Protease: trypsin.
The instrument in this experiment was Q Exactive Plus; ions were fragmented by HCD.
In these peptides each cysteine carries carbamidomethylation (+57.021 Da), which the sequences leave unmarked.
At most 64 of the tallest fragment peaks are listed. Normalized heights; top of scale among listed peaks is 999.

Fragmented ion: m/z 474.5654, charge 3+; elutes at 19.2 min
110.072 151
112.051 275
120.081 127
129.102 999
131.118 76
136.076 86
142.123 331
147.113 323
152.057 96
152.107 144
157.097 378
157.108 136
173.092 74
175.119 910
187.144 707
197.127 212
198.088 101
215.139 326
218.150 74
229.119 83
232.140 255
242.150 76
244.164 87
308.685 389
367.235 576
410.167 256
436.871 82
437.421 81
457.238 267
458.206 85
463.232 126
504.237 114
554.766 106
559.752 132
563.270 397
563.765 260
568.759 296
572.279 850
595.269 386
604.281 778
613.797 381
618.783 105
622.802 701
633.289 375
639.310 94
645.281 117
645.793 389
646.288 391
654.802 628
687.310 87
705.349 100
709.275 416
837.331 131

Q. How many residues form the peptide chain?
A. Residues: 11.

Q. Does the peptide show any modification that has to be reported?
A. Yes. To report: oxidation on M6.

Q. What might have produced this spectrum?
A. LTAEEM(+15.99)DERRR 99%

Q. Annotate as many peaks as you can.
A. 157.108 (y1-H2O), 175.119 (y1), 187.144 (a2), 197.127 (b2-H2O), 215.139 (b2), 244.164 (y3++), 308.685 (y4++), 436.871 (y10+++), 504.237 (y7++), 559.752 (y8-H2O++), 568.759 (y8++), 572.279 (y9-CH4SO++), 595.269 (y9-H2O++), 604.281 (y9++), 622.802 (y10-CH4SO++), 645.793 (y10-H2O++), 646.288 (y10-NH3++), 654.802 (y10++)